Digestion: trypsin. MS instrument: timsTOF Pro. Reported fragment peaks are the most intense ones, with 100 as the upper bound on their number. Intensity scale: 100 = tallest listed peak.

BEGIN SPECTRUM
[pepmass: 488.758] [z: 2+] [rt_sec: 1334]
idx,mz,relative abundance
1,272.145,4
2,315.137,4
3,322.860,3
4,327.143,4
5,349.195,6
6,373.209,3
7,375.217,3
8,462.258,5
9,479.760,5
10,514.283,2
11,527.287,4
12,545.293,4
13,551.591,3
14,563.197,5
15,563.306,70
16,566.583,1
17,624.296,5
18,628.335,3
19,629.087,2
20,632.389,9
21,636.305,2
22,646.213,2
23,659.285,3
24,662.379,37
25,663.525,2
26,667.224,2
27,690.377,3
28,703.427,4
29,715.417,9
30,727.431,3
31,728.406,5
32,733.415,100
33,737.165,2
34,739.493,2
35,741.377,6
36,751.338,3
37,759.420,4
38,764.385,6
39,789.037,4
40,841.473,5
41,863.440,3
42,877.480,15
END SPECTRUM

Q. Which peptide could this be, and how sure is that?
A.
1) GWAVTSISR | 90%

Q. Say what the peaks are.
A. 462.258: y4, 479.760: precursor-H2O²⁺, 563.306: y5, 662.379: y6, 715.417: y7-H2O, 733.415: y7

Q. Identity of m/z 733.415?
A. m/z 733.415 corresponds to y7, i.e. the last 7 residues (AVTSISR), charge 1+.

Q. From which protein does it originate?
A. NAD-dependent epimerase/dehydratase domain-containing protein (PDIGIT_LOCUS3236, A0A9W4XFV8), residues 30 to 38.